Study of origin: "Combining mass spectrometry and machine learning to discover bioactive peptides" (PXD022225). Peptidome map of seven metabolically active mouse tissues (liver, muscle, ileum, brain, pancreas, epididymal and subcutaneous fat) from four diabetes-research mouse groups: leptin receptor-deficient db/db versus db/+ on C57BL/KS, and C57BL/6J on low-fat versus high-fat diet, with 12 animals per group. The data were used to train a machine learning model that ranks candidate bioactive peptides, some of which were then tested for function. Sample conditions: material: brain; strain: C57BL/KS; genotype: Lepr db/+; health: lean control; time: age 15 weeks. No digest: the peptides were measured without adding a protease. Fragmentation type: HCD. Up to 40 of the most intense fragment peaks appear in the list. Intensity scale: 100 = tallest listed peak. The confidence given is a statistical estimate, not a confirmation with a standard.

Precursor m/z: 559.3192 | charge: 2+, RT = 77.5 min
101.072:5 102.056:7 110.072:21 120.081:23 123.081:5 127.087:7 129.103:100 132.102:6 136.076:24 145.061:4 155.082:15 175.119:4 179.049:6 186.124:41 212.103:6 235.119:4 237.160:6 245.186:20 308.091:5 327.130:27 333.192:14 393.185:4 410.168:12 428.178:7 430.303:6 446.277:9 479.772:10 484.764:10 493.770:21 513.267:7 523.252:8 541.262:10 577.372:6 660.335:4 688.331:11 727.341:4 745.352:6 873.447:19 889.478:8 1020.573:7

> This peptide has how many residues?
Residues: 11.

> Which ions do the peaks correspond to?
120.081 is immonium F | 127.087 is a2 | 132.102 is y1 | 155.082 is b2 | 186.124 is int. GK | 212.103 is b3 | 245.186 is y2 | 327.130 is b4 | 333.192 is int. FGK | 410.168 is b5-18 | 428.178 is b5 | 430.303 is y4 | 446.277 is int. IFGK | 484.764 is b10-18^2+ | 493.770 is b10^2+ | 513.267 is a6 | 523.252 is b6-18 | 541.262 is b6 | 577.372 is y5 | 660.335 is a7 | 688.331 is b7 | 727.341 is b8-18 | 745.352 is b8 | 873.447 is b9 | 1020.573 is y10

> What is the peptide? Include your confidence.
  PGGDTIFGKII - almost certain, 99%